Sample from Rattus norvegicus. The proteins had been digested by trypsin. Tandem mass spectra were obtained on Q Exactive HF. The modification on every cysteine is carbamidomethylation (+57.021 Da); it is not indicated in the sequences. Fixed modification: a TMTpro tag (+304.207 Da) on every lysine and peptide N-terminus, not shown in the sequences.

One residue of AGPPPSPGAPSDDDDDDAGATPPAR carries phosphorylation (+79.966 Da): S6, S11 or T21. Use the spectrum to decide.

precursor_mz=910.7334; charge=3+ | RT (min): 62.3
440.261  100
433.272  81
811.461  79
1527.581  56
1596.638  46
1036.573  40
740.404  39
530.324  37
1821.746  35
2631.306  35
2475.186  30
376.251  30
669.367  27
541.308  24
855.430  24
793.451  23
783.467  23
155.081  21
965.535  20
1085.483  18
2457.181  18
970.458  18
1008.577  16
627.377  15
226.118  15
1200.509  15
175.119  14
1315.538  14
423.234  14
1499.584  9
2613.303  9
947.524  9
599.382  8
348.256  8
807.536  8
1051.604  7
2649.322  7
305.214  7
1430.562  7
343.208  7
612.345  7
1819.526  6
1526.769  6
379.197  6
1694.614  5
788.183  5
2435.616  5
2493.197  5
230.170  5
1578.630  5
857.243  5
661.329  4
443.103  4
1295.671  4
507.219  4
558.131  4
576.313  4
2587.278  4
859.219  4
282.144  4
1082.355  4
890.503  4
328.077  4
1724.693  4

b6 at 811.461, b8 at 965.535 and b9 at 1036.573 can be explained by S11 but not by S6. Supporting ion data: y5 at 541.308, y7 at 669.367 and y8 at 740.404. Fit: S11, not T21. site: S11 | peptide: AGPPPSPGAPS(+79.97)DDDDDDAGATPPAR.

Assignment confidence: very high, 99%
Peaks accounted for: 155.081 int GP, 175.119 y1, 226.118 int PGA, 282.144 int PPS, 305.214 intact tag, 343.208 y3, 348.256 a1, 376.251 b1, 379.197 int PPPS, 423.234 y4-NH3, 433.272 b2, 440.261 y4, 530.324 b3, 541.308 y5, 599.382 a4, 612.345 y6, 627.377 b4, 669.367 y7, 740.404 y8, 783.467 a6, 793.451 b6-H2O, 811.461 b6, 855.430 y9, 890.503 b7-H2O, 947.524 b8-H2O, 965.535 b8, 970.458 y10, 1008.577 a9, 1036.573 b9, 1085.483 y11, 1200.509 y12, 1315.538 y13, 1430.562 y14, 1499.584 y15-H3PO4, 1596.638 y16-H3PO4, 1694.614 y16, 1724.693 y18-H3PO4, 1821.746 y19-H3PO4